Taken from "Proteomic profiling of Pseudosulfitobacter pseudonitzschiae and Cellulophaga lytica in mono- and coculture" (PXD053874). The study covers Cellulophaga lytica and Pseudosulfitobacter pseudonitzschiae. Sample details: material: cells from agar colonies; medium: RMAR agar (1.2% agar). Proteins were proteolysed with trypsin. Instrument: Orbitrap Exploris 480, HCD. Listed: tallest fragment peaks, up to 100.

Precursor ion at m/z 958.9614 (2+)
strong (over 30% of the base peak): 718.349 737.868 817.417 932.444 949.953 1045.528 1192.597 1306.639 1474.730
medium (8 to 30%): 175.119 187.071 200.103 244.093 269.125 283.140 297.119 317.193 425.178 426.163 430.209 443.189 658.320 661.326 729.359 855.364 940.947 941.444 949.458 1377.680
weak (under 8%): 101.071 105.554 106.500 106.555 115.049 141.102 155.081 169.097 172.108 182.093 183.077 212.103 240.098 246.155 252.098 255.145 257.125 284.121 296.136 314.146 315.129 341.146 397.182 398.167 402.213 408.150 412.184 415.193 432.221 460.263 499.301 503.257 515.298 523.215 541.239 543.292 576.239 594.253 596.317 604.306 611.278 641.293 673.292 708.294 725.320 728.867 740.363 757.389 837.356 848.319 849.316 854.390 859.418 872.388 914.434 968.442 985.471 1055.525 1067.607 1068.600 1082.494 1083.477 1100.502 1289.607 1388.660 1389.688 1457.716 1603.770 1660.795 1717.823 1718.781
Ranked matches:
- QAGGEPANFLDVGGTADAAR, probability 0.99
PTMs: none | Chemical formula: C80H125N25O30 | Theoretical neutral mass: 1915.9024 Da | Explained intensity: 87% | Bonds covered: 18 of 19 | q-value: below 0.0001 | Protein's organism: Cellulophaga lytica
Identified fragments: y15 = 1474.730; precursor-H2O^2 = 949.953; y8 = 718.349; y10 = 932.444; y11 = 1045.528; y9 = 817.417; y15^2 = 737.868; y12 = 1192.597; y13 = 1306.639; b5-H2O = 425.178; b5 = 443.189; b9-NH3 = 855.364; y3 = 317.193; internal GGE = 244.093; b5-NH3 = 426.163; internal PAN = 283.140; b4-NH3 = 297.119; internal PANFLD = 658.320; y7 = 661.326; b2 = 200.103; internal PANF = 430.209; y14 = 1377.680; y1 = 175.119; y15-NH3^2 = 729.359; internal GE = 187.071; y18 = 1717.823; a2 = 172.108; y5 = 503.257; internal PANFL = 543.292; b8-NH3 = 708.294; internal AGGE = 315.129; y15-NH3 = 1457.716; y4 = 432.221; y4-NH3 = 415.193; b4 = 314.146; b7 = 611.278; y6 = 604.306; b8 = 725.320; b2-H2O = 182.093; b6-NH3 = 523.215; b7-NH3 = 594.253; b9 = 872.388; b4-H2O = 296.136; b11-H2O = 1082.494; internal GGEP = 341.146; internal PA = 169.097; b10 = 985.471; a1 = 101.071; b2-NH3 = 183.077; b11-NH3 = 1083.477; y2 = 246.155; b3-NH3 = 240.098; b11 = 1100.502; y13-NH3 = 1289.607; internal EPAN = 412.184; y15-H2O^2 = 728.867; y10-H2O = 914.434; b10-NH3 = 968.442; internal PA-CO = 141.102; y16 = 1603.770; b3 = 257.125; y18^2 = 859.418; internal GG = 115.049; y17 = 1660.795